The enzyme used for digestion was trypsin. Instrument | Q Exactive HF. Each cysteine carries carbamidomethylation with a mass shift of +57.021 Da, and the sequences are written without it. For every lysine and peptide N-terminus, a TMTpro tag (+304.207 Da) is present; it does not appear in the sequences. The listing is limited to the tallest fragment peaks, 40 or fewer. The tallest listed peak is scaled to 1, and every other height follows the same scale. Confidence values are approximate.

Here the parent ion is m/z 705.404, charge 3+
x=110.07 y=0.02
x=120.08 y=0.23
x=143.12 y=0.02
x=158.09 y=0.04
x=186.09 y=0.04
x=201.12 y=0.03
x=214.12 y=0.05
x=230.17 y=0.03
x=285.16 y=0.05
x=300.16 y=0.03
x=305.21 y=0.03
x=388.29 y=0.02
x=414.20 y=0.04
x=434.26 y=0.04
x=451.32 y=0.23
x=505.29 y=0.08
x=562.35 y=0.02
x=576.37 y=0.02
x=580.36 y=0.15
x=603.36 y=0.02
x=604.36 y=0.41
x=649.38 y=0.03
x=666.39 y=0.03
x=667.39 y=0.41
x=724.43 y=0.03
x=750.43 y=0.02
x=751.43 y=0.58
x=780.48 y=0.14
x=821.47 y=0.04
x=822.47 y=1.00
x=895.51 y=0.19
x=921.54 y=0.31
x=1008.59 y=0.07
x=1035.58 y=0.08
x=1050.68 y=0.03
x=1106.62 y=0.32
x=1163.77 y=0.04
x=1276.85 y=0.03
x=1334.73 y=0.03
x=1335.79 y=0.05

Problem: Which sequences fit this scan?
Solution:
1. EAVFAVNALDISEK: confident

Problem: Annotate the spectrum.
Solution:
ion	m/z
y_1	451.32
y_2	580.36
y_3	667.39
y_4	780.48
y_5	895.51
y_6	1008.59
b_1	434.26
b_2	505.29
b_3	604.36
b_4	751.43
b_5	822.47
b_6	921.54
b_7	1035.58
b_8	1106.62
b_10	1334.73
y_2-H2O	562.35
y_3-H2O	649.38
a_3	576.37
NA-CO internal	158.09
NA internal	186.09
IS internal	201.12
VN internal	214.12
AVN internal	285.16
ALD internal	300.16
NALD internal	414.20
F immonium	120.08
intact tag	305.21

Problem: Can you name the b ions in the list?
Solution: b1, b2, b3, b4, b5, b6, b7, b8 and b10.

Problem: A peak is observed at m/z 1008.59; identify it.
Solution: Peak m/z 1008.59 -> y_6: the last 6 residues (LDISEK), charge 1+.